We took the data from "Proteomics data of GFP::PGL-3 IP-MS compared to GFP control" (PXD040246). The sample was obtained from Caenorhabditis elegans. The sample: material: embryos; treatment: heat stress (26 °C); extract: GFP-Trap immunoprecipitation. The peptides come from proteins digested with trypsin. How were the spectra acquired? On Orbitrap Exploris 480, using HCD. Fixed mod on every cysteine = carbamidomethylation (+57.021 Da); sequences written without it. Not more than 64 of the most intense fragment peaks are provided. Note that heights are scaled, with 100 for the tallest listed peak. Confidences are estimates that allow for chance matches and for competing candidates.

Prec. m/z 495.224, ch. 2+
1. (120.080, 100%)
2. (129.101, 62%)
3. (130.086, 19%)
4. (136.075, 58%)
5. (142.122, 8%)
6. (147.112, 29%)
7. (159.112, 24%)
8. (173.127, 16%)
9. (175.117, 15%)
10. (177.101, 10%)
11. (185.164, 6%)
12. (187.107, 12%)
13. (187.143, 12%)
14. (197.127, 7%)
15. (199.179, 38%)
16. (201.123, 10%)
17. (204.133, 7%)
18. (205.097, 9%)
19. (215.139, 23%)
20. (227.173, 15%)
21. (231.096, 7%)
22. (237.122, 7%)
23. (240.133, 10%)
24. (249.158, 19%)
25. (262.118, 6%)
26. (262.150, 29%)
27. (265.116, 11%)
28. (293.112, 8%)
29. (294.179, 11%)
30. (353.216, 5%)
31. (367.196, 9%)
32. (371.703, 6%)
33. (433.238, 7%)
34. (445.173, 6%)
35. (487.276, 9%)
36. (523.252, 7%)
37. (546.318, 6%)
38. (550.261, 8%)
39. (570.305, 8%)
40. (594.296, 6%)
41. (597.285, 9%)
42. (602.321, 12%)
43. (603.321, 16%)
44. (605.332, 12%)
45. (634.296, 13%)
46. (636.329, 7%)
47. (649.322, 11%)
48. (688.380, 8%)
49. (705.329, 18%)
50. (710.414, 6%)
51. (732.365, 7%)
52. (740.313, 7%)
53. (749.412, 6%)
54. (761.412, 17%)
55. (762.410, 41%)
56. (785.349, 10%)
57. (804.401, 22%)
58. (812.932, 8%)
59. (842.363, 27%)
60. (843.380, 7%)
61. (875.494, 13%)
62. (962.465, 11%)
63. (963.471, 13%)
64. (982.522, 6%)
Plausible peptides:
#1 FGGMTEYGK, 99%
Molecular formula: C44H64N10O14S | Calculated monoisotopic mass: 988.4324 Da | Share of listed intensity explained: 38% | Cleavages seen: 7 of 8 | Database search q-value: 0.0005 | From protein: Host cell factor homolog hcf-1 (hcf-1, G5EC23) | Protein positions: 108-116 | Residues the ladder does not order: T5-E6
Annotated peaks: 147.112 [y1]; 204.133 [y2]; 367.196 [y3]; 597.285 [y5]; 785.349 [y7]; 842.363 [y8]; 205.097 [b2]; 262.118 [b3]; 129.101 [y1-H2O]; 130.086 [y1-NH3]; 187.107 [y2-NH3]; 177.101 [a2]; 120.080 [imm(F)]; 136.075 [imm(Y)]